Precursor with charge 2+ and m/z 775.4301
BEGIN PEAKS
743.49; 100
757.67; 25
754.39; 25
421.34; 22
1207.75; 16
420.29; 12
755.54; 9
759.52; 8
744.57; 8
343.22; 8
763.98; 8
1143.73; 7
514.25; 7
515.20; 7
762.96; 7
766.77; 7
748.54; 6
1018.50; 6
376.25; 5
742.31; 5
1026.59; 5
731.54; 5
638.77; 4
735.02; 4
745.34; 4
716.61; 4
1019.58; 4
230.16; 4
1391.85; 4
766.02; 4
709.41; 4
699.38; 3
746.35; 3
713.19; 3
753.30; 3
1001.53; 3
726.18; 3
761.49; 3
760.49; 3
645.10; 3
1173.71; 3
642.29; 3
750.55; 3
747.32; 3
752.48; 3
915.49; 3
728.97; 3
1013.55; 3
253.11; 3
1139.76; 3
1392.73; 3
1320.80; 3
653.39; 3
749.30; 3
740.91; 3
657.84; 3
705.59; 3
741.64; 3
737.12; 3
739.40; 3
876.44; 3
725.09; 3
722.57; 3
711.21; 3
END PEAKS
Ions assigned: 1026.59 b7, 1173.71 y10, 1013.55 y9, 1139.76 b8
First choice: (tmt)-FC(cam)GTFAILHVR
Estimated confidence: moderate
Also possible: none close
Measured neutral mass: 1548.846 Da

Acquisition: Taxon: Homo sapiens. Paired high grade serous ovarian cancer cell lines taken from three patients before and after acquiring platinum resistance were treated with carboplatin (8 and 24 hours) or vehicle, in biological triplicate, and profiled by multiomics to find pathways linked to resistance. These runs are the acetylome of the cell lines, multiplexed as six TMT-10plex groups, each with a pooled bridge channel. The sample: material: cells; health: high grade serous ovarian cancer; extract: acetyl-lysine peptide enrichment (acetylome); multiplexed conditions: cell line pairs (platinum-sensitive and resistant), carboplatin 8 h, 24 h or vehicle, plus bridge channel. The proteins underwent trypsin digestion. Peptides were fragmented with CID and the spectra were recorded on Orbitrap Fusion. MS2 resolution: low (0.5 m/z tolerance).